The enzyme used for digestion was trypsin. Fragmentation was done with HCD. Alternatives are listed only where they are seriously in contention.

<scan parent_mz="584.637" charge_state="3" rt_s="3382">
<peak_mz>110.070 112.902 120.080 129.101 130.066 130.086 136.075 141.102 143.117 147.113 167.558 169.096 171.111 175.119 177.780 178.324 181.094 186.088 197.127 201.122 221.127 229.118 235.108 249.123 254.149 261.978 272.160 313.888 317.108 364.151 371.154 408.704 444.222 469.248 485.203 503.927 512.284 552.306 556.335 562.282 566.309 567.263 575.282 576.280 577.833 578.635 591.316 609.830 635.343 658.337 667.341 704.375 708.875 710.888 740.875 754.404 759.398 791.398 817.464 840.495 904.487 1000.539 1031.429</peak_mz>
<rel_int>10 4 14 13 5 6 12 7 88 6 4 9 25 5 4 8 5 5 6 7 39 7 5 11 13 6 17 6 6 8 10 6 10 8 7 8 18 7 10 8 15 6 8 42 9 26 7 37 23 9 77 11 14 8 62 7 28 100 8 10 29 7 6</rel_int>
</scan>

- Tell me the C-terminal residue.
  Lysine (K).

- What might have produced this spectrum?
  GITFDSGGISLKPGAGM(+15.99)K
Assignment confidence: 0.99
Other contenders: nothing close

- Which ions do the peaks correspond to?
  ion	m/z
immonium F	120.080
y1-H2O+	129.101
y1-NH3+	130.086
a2+	143.117
y1+	147.113
b2+	171.111
int GAG	186.088
int IS	201.122
int TF-CO	221.127
int TF	249.123
b3-H2O+	254.149
b3+	272.160
int DSGG	317.108
int TFD	364.151
y6-CH4SO+	512.284
y12++	566.309
y6+	576.280
y13-CH4SO++	577.833
precursor-H2O+++	578.635
y13++	609.830
y14-CH4SO++	635.343
y14-H2O++	658.337
y14++	667.341
y7+	704.375
y15-CH4SO++	708.875
y15++	740.875
y16-CH4SO++	759.398
y16++	791.398
y8+	817.464
y9-CH4SO+	840.495
y9+	904.487
y10-NH3+	1000.539

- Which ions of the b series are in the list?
  b2 and b3.